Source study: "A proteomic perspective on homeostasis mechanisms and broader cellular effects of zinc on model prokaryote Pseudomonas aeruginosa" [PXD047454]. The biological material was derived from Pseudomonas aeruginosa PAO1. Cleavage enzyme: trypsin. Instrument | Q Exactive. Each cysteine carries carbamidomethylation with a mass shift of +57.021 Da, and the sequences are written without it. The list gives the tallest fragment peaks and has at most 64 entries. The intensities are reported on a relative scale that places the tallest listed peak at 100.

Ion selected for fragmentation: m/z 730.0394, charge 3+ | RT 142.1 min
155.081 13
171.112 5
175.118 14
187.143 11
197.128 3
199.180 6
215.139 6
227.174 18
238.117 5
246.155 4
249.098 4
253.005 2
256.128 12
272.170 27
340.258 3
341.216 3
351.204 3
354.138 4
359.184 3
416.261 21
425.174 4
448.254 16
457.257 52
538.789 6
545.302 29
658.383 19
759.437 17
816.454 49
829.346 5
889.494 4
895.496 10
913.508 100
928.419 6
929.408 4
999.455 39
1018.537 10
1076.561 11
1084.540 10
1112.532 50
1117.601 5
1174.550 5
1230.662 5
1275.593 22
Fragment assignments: y(1) +R = 175.118, y(4) +GAL = 416.261, y(5) +E = 545.302, y(6) +I = 658.383, y(7) +T = 759.437, y(8) +G = 816.454, y(9) +P = 913.508, y(9)^2 = 457.257, y(10) +Y = 1076.561, y(10)^2 = 538.789, b(2) +VA = 171.112, b(9) = 928.419, b(10) +A = 999.455, b(11) +L = 1112.532, b(12) +Y = 1275.593, y(9)-H2O = 895.496, y(9)-H2O^2 = 448.254, a(11) = 1084.540, int(PG) = 155.081, int(TI-CO) = 187.143, int(TI-H2O) = 197.128, int(TI) = 215.139, int(PGT-H2O) = 238.117, int(PGT) = 256.128, int(HTD) = 354.138, int(GEHT) = 425.174
Peptide call: VAFAGEHTDALYPGTIEGALR (99%)
Molecular formula: C98H150N26O31 | Backbone bonds with an ion: 11 of 20 | Taxon: Pseudomonas aeruginosa | Neutral mass: 2187.096 Da | Residues the ladder does not order: V1-A2, F3-D9, G18-L20